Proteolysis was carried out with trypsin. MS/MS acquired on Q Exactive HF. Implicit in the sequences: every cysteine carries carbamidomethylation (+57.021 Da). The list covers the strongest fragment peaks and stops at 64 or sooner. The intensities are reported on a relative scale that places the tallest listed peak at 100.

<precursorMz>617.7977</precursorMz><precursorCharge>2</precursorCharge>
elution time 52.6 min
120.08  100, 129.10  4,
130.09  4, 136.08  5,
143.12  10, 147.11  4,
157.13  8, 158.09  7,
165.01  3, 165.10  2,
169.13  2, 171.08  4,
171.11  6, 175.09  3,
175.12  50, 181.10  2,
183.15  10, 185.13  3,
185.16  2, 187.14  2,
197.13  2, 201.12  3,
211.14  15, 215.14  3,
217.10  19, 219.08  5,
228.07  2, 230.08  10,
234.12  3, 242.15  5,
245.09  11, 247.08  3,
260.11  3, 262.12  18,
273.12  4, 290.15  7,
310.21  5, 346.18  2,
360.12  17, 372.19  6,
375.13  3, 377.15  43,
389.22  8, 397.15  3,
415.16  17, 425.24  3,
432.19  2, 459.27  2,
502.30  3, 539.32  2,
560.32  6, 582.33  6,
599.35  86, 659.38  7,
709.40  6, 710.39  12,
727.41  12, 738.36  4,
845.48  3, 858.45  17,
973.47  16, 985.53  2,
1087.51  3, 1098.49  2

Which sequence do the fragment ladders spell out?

Precursor m/z = 617.7977, charge = 2+, neutral mass = 1233.581 Da.

Here is the y series, read from the C-terminus and starting from water plus a proton (19.018):
y1 175.12: +156.10 = R
y2 290.15: +115.03 = D
y3 389.22: +99.07 = V
y4 502.30: +113.08 = L/I
y5 599.35: +97.05 = P
y6 727.41: +128.06 = Q
y7 858.45: +131.04 = M
y8 973.47: +115.02 = D
MH+ exceeds the last y ion by 261.12, corresponding to perhaps F + N (order unknown)

The b ladder begins at 1.007 (a proton) and is read from the N-terminus:
b2 262.12: +261.11 = perhaps F + N (order unknown)
b3 377.15: +115.03 = D

These steps get as far as [261.11]DMQPLVDR, leaving the gaps open. L stands for leucine or isoleucine, which have the same mass.

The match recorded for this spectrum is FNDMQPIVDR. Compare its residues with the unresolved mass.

261.11 Da is FN, whose residues add up to 261.111.
Its calculated mass is 1233.581 Da, and the precursor gives 1233.581.

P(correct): 99%
Peak annotations: immonium F 120.08 | y5 599.35 | y1 175.12 | b3 377.15 | b2 262.12 | b3-17 360.12 | y7 858.45 | y8 973.47 | internal-PI 211.14 | y6 727.41 | y6-17 710.39 | b2-17 245.09 | internal-PI-28 183.15 | internal-ND 230.08 | y3 389.22 | y2 290.15 | y1-17 158.09 | y5-17 582.33 | y6-18 709.40 | y3-17 372.19 | internal-DM-28 219.08 | internal-PIV 310.21 | y2-17 273.12 | a2 234.12 | internal-MQ 260.11 | y4 502.30 | internal-DMQ 375.13 | internal-DM 247.08 | internal-PIVD 425.24